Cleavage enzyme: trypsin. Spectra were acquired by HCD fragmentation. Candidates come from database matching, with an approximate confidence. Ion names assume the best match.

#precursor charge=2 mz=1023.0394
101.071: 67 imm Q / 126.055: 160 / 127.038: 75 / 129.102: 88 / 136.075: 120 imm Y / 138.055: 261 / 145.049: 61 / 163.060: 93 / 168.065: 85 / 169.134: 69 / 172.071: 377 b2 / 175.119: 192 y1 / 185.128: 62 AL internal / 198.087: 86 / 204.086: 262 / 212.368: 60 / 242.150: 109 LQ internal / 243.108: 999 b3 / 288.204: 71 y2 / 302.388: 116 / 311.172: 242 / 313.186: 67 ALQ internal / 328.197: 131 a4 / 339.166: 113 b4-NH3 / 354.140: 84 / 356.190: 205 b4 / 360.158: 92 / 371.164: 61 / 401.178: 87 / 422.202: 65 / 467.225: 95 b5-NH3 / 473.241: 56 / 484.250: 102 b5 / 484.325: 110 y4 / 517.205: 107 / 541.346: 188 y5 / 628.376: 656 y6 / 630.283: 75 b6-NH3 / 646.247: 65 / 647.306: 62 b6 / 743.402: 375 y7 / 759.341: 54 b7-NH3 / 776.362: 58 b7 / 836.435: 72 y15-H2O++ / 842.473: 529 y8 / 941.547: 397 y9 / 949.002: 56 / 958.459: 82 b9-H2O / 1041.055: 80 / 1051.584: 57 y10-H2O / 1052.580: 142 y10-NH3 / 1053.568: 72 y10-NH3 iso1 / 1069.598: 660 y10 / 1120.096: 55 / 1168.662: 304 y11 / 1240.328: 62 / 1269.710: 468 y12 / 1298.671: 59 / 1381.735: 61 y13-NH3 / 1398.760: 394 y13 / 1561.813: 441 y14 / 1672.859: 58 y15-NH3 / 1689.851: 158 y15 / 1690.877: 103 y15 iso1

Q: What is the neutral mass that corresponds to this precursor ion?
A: 2044.064 Da, obtained as 2 × (m/z − 1.00728).

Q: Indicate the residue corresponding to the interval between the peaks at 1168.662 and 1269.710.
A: Spacing 101.048 -> threonine (T), residue mass 101.048.

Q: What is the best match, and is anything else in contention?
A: GNALQYETVQVVDSGPVLR, 0.99

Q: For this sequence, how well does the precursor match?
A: Taking 1023.0367 as the calculated m/z, the error equals +2.6 ppm.

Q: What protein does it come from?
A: Plexin-A4 (Plxna4, Q80UG2, Mus musculus), residues 464 to 482 (shared; other genes: 1).

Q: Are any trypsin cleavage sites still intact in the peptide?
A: Zero missed sites.

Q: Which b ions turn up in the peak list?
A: b2, b3, b4, b5, b6 and b7.